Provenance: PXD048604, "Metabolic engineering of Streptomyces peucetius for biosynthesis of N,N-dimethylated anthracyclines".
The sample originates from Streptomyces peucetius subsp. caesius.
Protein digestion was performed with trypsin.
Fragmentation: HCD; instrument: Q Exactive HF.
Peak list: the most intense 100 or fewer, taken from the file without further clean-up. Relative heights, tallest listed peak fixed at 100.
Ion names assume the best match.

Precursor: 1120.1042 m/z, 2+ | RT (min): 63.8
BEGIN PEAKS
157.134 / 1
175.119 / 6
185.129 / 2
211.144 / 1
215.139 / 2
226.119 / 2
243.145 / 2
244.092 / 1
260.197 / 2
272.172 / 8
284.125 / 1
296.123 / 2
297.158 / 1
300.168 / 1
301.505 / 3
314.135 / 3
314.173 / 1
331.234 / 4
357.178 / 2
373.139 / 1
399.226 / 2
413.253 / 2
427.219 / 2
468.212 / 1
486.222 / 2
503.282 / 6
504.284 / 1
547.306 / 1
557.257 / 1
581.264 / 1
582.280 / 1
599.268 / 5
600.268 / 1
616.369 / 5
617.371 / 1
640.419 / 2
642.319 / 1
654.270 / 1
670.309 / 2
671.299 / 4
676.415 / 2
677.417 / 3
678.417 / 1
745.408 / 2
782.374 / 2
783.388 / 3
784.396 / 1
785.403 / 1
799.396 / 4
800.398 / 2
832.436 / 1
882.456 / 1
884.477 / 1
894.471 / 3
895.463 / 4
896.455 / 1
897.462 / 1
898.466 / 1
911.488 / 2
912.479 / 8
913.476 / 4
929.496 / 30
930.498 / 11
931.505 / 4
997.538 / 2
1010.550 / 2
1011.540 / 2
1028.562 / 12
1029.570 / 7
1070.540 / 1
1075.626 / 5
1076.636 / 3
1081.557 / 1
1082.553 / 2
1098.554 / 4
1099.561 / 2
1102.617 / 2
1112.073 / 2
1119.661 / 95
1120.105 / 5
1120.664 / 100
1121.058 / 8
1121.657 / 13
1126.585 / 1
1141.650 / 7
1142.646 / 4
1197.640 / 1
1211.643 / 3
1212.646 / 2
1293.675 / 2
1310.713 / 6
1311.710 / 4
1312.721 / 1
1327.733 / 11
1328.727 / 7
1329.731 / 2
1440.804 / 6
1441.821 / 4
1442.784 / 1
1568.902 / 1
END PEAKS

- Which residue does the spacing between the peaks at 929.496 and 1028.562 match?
  Observed difference: 99.066. Matching residue: valine (V). Residue mass: 99.068.

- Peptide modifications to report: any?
  None.

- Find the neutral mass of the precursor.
  The calculation (m/z − 1.00728) × 2 returns 2238.194 Da.

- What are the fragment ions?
  a2 (157.134), b2 (185.129), int(NK) (243.145), int(GDA) (244.092), y2 (260.197), int(PSE-18) (296.123), int(PSE) (314.135), b3 (314.173), y3 (331.234), int(IGDA) (357.178), int(AEGD) (373.139), int(LWI) (413.253), int(PSEI) (427.219), b5-18 (468.212), b5 (486.222), y5 (503.282), y5 isotope (504.284), b6 (557.257), int(PSEIGD) (599.268), int(PSEIGD) isotope (600.268), y6 (616.369), y6 isotope (617.371), b7-17 (654.270), b7 (671.299), y7 (745.408), b8-17 (782.374), b8 (799.396), b8 isotope (800.398), y8 (832.436), b9-18 (894.471), b9-17 (895.463), y9-18 (911.488), b9 (912.479), b9 isotope (913.476), y9 (929.496), y9 isotope (930.498), y9 2nd isotope (931.505), y10-18 (1010.550), y10-17 (1011.540), y10 (1028.562), y10 isotope (1029.570), b10 (1098.554), b10 isotope (1099.561), precursor^2+ (1120.105), y11 (1141.650), y11 isotope (1142.646), b11 (1211.643), b11 isotope (1212.646), b12-17 (1293.675), b12 (1310.713), b12 isotope (1311.710), b12 2nd isotope (1312.721), y12 (1327.733), y12 isotope (1328.727), y12 2nd isotope (1329.731), y13 (1440.804), y14 (1568.902)

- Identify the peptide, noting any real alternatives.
  IAEGDANKLWIVPSEIGDALK
Certainty: high
Other possibilities: none

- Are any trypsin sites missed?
  n = 1; after K8.

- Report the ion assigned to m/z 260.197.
  What appears at m/z 260.197 is y2, namely the last 2 residues (LK), charge 1+.

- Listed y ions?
  y2, y3, y5, y6, y7, y8, y9, y10, y11, y12, y13 and y14.

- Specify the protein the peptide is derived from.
  SPFH/Band 7/PHB domain protein (OGH68_07795, A0ABY6I319), residues 260 to 280.